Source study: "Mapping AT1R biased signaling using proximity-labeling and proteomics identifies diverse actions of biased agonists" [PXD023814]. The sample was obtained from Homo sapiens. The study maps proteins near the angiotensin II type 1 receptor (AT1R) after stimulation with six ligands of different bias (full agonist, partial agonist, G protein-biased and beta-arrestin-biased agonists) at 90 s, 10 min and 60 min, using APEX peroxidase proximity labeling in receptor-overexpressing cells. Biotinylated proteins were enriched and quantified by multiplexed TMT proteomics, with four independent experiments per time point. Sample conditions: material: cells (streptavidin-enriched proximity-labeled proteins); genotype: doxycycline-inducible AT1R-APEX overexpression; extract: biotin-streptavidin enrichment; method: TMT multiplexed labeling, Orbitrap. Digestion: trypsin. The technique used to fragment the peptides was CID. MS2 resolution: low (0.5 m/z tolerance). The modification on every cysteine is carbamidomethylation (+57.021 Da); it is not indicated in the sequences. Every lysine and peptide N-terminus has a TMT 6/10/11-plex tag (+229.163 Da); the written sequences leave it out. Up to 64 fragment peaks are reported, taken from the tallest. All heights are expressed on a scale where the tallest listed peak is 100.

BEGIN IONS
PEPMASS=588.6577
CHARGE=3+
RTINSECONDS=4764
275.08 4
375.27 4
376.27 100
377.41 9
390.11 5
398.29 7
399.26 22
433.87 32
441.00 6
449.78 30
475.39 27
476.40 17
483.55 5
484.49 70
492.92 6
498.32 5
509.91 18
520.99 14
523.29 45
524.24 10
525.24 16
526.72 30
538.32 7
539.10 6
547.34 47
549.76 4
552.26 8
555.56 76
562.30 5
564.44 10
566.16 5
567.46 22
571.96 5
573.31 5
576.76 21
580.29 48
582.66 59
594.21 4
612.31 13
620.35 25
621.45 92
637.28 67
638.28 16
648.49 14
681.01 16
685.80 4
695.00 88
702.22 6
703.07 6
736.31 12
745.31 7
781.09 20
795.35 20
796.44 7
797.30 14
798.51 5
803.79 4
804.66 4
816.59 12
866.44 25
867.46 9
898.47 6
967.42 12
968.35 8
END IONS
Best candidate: SIFAFATCGGFK
Estimated confidence: confident
Alternatives: none
Modifications: only the fixed ones
Calculated mass: 1762.9482 Da
Precursor mass error: +1.7 ppm
Bonds covered: 8 of 11
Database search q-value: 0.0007
Taxon: Homo sapiens
Order not fixed by the main ion series: S1-F3, A4-F5
Peaks accounted for: 376.27 = y1; 523.29 = y2; 580.29 = y3; 637.28 = y4; 797.30 = y5; 399.26 = y5++; 898.47 = y6; 449.78 = y6++; 594.21 = y9++; 795.35 = b5; 866.44 = b6; 433.87 = b6++; 967.42 = b7; 484.49 = b7++; 564.44 = b8++; 621.45 = b10++; 695.00 = b11++; 562.30 = y3-H2O; 549.76 = y8-H2O++; 475.39 = b7-H2O++; 612.31 = b10-H2O++; 685.80 = b11-H2O++; 620.35 = y4-NH3 or a4; 582.66 = prec-H2O+++; 377.41 = y1 isotope; 524.24 = y2 isotope; 638.28 = y4 isotope; 796.44 = b5 isotope; 867.46 = b6 isotope; 968.35 = b7 isotope